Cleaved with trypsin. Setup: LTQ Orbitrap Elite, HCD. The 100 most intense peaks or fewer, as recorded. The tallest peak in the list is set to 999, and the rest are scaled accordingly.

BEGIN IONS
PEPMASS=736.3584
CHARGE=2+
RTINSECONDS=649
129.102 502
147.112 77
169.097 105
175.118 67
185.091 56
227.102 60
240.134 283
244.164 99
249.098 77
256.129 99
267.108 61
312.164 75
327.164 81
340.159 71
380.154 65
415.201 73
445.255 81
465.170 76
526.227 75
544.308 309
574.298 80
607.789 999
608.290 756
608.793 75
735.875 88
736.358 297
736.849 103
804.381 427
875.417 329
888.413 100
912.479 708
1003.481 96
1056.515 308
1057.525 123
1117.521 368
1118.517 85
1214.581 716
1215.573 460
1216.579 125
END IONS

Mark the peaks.
175.12 [y1], 445.26 [y4], 574.30 [y5], 804.38 [y7], 875.42 [y8], 1003.48 [y10], 1117.52 [y12], 1214.58 [y13], 607.79 [y13++], 240.13 [b2-H2O], 736.36 [prec++], 227.10 [internal EP], 340.16 [internal PGGGA], 608.29 [y13++ isotope], 608.79 [y13++ 2nd isotope], 1118.52 [y12 isotope]

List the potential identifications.
KEPGGGAATEEGVNR [99%]

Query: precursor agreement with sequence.
We calculate m/z 736.3604, so the error is -2.7 ppm.

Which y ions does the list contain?
y1, y4, y5, y7, y8, y10, y12 and y13.

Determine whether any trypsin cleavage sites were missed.
Missed after K1; count 1.